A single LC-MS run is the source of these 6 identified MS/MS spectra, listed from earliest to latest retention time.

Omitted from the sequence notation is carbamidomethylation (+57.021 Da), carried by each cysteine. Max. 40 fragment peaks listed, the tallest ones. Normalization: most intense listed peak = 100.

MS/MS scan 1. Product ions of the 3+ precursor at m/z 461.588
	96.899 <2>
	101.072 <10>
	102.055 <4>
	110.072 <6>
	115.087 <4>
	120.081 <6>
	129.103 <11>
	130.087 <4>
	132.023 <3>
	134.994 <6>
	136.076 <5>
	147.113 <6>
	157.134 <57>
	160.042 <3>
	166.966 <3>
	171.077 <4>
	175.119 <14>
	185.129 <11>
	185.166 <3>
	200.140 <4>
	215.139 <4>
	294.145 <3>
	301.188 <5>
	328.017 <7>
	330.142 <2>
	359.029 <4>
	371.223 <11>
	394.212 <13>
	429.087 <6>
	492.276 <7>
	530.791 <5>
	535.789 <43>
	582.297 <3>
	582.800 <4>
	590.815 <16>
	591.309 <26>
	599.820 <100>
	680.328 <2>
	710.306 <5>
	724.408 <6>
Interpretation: AIQSNQPERALR (90%)
Assigned peaks: 101.072 -> immonium Q; 102.055 -> immonium E; 157.134 -> a2; 175.119 -> y1; 185.129 -> b2; 330.142 -> int(QSN); 371.223 -> y6++; 492.276 -> y8++; 535.789 -> y9++; 590.815 -> y10-H2O++; 591.309 -> y10-NH3++; 599.820 -> y10++; 724.408 -> y6-NH3

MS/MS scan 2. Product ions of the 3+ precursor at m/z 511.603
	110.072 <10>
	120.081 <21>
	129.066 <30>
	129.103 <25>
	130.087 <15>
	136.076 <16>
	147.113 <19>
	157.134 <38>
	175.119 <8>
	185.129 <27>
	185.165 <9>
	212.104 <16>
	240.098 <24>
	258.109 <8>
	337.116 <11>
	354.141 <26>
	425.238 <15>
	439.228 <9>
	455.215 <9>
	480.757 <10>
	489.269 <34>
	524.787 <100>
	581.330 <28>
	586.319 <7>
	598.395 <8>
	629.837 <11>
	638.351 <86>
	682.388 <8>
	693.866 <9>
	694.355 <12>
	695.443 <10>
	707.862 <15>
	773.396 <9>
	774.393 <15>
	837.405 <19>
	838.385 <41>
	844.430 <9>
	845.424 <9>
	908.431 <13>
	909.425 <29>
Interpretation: EQNLAQLRYNQR (99%)
Assigned peaks: 136.076 -> immonium Y; 157.134 -> int(LA-CO); 175.119 -> y1; 185.129 -> int(LA); 240.098 -> b2-H2O; 258.109 -> b2; 354.141 -> b3-H2O; 425.238 -> y6++; 480.757 -> y7-NH3++; 489.269 -> y7++; 524.787 -> y8++; 581.330 -> y9++; 629.837 -> y10-NH3++; 638.351 -> y10++; 693.866 -> y11-NH3++

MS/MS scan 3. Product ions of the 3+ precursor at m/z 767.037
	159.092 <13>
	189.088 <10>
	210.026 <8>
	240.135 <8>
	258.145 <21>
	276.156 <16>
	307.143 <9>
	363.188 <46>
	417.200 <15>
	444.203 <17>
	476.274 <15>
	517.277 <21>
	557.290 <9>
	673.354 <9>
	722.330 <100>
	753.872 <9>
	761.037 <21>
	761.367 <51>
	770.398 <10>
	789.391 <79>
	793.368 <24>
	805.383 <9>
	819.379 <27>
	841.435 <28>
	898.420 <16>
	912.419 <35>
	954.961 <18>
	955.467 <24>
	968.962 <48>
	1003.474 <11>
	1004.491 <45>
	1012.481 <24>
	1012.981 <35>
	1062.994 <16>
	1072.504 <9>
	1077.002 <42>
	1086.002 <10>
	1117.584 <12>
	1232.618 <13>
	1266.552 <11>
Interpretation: RYVMGDAPNFDRSQWLSEK (90%)
Assigned peaks: 159.092 -> immonium W; 258.145 -> y2-H2O; 276.156 -> y2; 363.188 -> y3; 476.274 -> y4; 517.277 -> y8++; 722.330 -> b6; 753.872 -> y12++; 761.037 -> p-H2O+++; 761.367 -> p-NH3+++; 789.391 -> y13++; 793.368 -> b7; 819.379 -> b14++; 912.419 -> b15++; 968.962 -> b16++; 1003.474 -> b17-H2O++; 1012.481 -> b17++; 1012.981 -> b17++ isotope; 1062.994 -> y18-H2O++; 1077.002 -> b18++; 1266.552 -> b11

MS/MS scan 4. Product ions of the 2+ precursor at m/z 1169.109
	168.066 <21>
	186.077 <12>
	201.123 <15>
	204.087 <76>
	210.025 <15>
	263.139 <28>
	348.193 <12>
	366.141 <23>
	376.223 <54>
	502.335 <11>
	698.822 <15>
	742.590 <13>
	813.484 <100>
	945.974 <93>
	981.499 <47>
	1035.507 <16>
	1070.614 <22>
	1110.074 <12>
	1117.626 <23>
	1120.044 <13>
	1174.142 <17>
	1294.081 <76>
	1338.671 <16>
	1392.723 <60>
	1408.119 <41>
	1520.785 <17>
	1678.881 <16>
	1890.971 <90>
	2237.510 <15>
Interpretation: VYLAPDGTSAEYGSIPVDINKK (90%)
Assigned peaks: 201.123 -> int(SI); 263.139 -> b2; 348.193 -> int(YLA); 376.223 -> b3; 502.335 -> y4; 813.484 -> y7; 945.974 -> y18++; 981.499 -> y19++; 1070.614 -> y10; 1520.785 -> y14; 1678.881 -> y16; 1890.971 -> y18

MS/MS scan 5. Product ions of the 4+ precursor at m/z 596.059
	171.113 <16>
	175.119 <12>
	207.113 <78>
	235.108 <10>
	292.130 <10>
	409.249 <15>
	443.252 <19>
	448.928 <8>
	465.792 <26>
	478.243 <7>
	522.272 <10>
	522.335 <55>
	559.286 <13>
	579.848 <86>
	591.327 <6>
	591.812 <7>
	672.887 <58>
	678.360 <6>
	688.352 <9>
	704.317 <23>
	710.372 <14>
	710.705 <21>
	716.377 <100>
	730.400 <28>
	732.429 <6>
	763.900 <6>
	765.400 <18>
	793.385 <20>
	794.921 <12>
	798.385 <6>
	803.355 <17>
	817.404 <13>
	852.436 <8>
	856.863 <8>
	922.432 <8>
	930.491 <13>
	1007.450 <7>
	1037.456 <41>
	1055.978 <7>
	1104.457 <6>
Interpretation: SFSRISDEDWDIIHRVHLR (99%)
Assigned peaks: 175.119 -> y1; 207.113 -> a2; 235.108 -> b2; 409.249 -> y6++; 448.928 -> y10+++; 465.792 -> y7++; 478.243 -> b4; 522.335 -> y8++; 579.848 -> y9++; 591.327 -> b5; 672.887 -> y10++; 678.360 -> b6; 716.377 -> y17+++; 730.400 -> y11++; 765.400 -> y18+++; 793.385 -> b7; 794.921 -> y12++; 852.436 -> y13++; 922.432 -> b8; 1037.456 -> b9

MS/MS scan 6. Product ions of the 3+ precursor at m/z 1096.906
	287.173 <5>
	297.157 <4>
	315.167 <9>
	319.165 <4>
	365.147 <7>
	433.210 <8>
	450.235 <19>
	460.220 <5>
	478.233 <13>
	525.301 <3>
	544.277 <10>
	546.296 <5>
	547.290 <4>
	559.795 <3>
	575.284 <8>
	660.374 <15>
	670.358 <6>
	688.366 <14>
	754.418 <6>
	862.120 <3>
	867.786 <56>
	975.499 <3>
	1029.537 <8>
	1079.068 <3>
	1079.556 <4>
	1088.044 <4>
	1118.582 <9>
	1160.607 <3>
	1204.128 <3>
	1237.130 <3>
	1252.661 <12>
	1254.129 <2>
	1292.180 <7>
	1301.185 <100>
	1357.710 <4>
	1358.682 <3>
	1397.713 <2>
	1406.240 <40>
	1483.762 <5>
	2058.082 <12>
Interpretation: YSGGLPLPPSYVPVVLSELSDHMTFAERVK (90%)
Assigned peaks: 315.167 -> int(SGGL); 365.147 -> b4; 450.235 -> a5; 460.220 -> b5-H2O; 478.233 -> b5; 544.277 -> int(PPSYV); 547.290 -> a6; 559.795 -> y9++; 575.284 -> b6; 660.374 -> a7; 670.358 -> b7-H2O; 688.366 -> b7; 1029.537 -> y18++; 1079.068 -> y19++; 1118.582 -> y9; 1160.607 -> y20++; 1204.128 -> y21++; 1252.661 -> y22++; 1292.180 -> y23-H2O++; 1301.185 -> y23++; 1357.710 -> y24++; 1397.713 -> y25-NH3++; 1406.240 -> y25++; 2058.082 -> y18

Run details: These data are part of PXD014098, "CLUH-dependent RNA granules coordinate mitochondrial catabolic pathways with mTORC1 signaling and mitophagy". The analysed material came from Mus musculus. Sample conditions: material: primary hepatocytes; genotype: liver-specific Cluh knockout. Peptides were generated by digestion with trypsin. MS/MS on Q Exactive, fragmentation by HCD.